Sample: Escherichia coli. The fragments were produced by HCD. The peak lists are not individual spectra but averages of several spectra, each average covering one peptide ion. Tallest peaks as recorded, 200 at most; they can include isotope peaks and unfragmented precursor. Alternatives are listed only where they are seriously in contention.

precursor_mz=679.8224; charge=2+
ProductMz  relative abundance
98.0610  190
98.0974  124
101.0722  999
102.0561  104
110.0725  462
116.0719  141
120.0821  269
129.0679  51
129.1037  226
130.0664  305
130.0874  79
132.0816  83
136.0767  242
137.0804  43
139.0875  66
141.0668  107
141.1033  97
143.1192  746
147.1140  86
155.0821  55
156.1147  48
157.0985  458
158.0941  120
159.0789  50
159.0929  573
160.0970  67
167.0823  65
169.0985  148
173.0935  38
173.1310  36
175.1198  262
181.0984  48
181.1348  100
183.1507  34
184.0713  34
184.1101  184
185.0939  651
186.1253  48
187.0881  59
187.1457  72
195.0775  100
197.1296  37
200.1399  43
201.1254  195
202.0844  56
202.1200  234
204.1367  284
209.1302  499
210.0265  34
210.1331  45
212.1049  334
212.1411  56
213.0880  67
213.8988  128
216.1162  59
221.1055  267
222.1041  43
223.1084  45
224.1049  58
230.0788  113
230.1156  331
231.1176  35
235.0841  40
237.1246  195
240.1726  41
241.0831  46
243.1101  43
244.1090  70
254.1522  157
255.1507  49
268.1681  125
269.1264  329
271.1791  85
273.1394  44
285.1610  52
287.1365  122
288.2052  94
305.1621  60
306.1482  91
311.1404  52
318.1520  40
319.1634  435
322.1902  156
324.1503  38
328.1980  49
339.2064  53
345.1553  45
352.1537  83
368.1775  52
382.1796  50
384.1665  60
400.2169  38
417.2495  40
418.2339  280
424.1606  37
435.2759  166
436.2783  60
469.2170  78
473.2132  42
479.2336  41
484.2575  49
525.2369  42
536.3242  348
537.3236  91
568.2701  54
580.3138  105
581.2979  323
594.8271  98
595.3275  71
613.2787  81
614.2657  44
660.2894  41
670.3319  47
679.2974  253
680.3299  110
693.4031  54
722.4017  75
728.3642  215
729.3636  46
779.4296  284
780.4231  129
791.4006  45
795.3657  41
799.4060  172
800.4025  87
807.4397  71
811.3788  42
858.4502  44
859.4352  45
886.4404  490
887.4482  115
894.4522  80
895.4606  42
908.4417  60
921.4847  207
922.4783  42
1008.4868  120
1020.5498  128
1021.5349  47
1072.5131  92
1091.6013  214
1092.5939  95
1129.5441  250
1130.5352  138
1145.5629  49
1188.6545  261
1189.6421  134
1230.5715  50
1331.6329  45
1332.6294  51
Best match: (+57.02)-ATGWSAFYVDGK
P(correct): 0.99
PTMs: carbamidomethylation on the N-terminus
Share of listed intensity explained: 38%
Bond coverage: 11 of 11
Source protein: DNA topoisomerase 1 (topA, P06612)
Taxon: Escherichia coli
Order taken from the database: none
Marked peaks:
101.07 → a1
159.09 → imm. W
886.44 → y8
319.16 → y3
212.10 → b2-H2O
230.12 → b2
269.13 → b3-H2O
581.30 → y5
204.14 → y2
418.23 → y4
120.08 → imm. F
1129.54 → y10
136.08 → imm. Y
202.12 → a2
129.10 → y1-H2O
728.36 → y6
799.41 → y7
1130.54 → y10 iso1
287.14 → b3
887.45 → y8 iso1
1072.51 → y9
306.15 → internal SAF
800.40 → y7 iso1
147.11 → y1
613.28 → b6-H2O
130.09 → y1-NH3
469.22 → internal SAFY
160.10 → imm. W iso1
129.07 → b1
382.18 → internal AFY
1230.57 → y11
186.13 → y2-H2O
729.36 → y6 iso1
345.16 → internal TGW
137.08 → imm. Y iso1
525.24 → internal FYVD
473.21 → b4
400.22 → y4-H2O
231.12 → b2 iso1